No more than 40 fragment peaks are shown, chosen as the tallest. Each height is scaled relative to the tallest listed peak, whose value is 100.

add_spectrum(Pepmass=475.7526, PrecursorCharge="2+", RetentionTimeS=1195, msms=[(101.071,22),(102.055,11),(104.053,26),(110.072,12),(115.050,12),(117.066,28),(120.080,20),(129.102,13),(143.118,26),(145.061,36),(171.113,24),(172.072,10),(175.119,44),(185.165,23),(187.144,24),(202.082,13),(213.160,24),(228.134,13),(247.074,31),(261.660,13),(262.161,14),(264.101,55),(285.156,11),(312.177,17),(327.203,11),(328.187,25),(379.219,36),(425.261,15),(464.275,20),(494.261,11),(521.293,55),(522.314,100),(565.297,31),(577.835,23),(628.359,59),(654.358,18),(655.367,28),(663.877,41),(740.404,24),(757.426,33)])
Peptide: ASNIAAEFK (prob. 90%)
Precursor error: +3.9 ppm; Share of listed intensity explained: 8%; Organism: Akkermansia muciniphila
Interpreted peaks: Imm-E = 102.055, Imm-F = 120.080, y1-H2O = 129.102, y4 = 494.261, y5 = 565.297

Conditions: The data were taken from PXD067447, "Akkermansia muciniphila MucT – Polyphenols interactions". Origin (species): Akkermansia muciniphila ATCC BAA-835. Recorded for this sample: strain: MucT (ATCC BAA-835); material: cells; medium: basal medium; treatment: vehicle control; time: 21 h. Proteolytic enzyme: trypsin. The peptide ions were fragmented by HCD; the mass spectrometer was Orbitrap Exploris 480.